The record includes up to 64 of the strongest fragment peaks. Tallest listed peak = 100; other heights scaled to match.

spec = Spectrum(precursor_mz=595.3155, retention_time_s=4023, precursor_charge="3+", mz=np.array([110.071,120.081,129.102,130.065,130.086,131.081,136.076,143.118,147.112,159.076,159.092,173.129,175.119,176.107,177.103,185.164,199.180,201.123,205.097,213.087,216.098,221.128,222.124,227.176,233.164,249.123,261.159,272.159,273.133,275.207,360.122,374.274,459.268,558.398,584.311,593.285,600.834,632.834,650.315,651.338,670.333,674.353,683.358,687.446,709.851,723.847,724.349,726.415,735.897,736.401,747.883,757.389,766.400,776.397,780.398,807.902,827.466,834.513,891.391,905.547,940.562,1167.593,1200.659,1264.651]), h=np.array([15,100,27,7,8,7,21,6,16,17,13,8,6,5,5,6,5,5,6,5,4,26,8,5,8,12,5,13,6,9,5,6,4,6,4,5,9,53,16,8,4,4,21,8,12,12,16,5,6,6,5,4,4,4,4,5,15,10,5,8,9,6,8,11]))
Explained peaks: 147.112 (y1+), 275.207 (y2+), 374.274 (y3+), 558.398 (y5+), 687.446 (y6+), 834.513 (y7+), 905.547 (y8+), 1167.593 (y10+), 584.311 (y10++), 1264.651 (y11+), 632.834 (y11++), 683.358 (y12++), 159.076 (b2+), 272.159 (b3+), 129.102 (y1-H2O+), 130.086 (y1-NH3+), 1200.659 (y11-CH4SO+), 600.834 (y11-CH4SO++), 674.353 (y12-H2O++), 747.883 (y13-H2O++), 131.081 (a2+), 213.087 (internal PD), 221.128 (internal FT-CO), 233.164 (internal LF-CO), 249.123 (internal FT), 261.159 (internal LF), 360.122 (internal PDM(+15.99)), 120.081 (imm(F))
Assignment: TGLFTPDM(+15.99)AFEAIVKK
Chance of being right: 0.99
PTMs: oxidation on M8
Error: +1.2 ppm
Intensity explained: 60%
Bond coverage: 12 of 15
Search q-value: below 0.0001
Observed mass: 1782.925 Da
Residues the ladder does not order: T1-G2, D7-M8, A12-I13

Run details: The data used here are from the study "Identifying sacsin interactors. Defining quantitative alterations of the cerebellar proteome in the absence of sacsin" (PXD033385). The study's record names Homo sapiens and Mus musculus. The sample: strain: C57BL/6; material: cerebellum; genotype: Sacs knockout; extract: whole tissue lysate (8 M urea); method: Orbitrap Exploris 480. Protein digestion was performed with trypsin. Tandem mass spectra were obtained by HCD.